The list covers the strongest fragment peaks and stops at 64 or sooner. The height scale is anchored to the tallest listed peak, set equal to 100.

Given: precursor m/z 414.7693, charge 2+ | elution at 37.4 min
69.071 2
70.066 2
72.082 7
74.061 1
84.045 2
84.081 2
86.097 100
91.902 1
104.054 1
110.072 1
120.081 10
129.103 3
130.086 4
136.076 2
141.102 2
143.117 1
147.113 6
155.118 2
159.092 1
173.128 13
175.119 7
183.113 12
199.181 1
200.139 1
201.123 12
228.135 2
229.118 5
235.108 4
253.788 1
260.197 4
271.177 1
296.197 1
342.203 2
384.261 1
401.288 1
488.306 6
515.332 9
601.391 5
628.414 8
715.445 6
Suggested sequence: LSINLLR, probability 95%
Chemical formula: C37H69N11O10
Monoisotopic mass: 827.5229 Da
Cleavages seen: 5 of 6
Neutral mass: 827.524 Da
Interpreted peaks:
69.071 2 unassigned
70.066 2 unassigned
72.082 7 unassigned
74.061 1 unassigned
84.045 2 unassigned
84.081 2 unassigned
86.097 100 imm. L/I
91.902 1 unassigned
104.054 1 unassigned
110.072 1 unassigned
120.081 10 unassigned
129.103 3 unassigned
130.086 4 unassigned
136.076 2 unassigned
141.102 2 unassigned
143.117 1 unassigned
147.113 6 unassigned
155.118 2 unassigned
159.092 1 unassigned
173.128 13 a2+
175.119 7 y1+
183.113 12 b2-H2O+
199.181 1 unassigned
200.139 1 internal-IN-CO
201.123 12 b2+
228.135 2 internal-IN
229.118 5 unassigned
235.108 4 unassigned
253.788 1 unassigned
260.197 4 unassigned
271.177 1 y2-NH3+
296.197 1 b3-H2O+
342.203 2 unassigned
384.261 1 y3-NH3+
401.288 1 y3+
488.306 6 unassigned
515.332 9 y4+
601.391 5 unassigned
628.414 8 y5+
715.445 6 y6+

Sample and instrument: The sample comes from Homo sapiens. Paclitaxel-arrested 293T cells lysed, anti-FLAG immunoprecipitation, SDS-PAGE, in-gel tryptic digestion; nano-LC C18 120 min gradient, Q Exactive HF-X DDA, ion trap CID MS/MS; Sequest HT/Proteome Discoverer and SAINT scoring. The sample: strain: HEK293T; material: cells; treatment: paclitaxel (mitotic arrest); time: mitosis; medium: DMEM with 10% fetal bovine serum; extract: anti-FLAG immunoprecipitation, in-gel digest. Protein digestion was performed with trypsin. Dissociation method: HCD.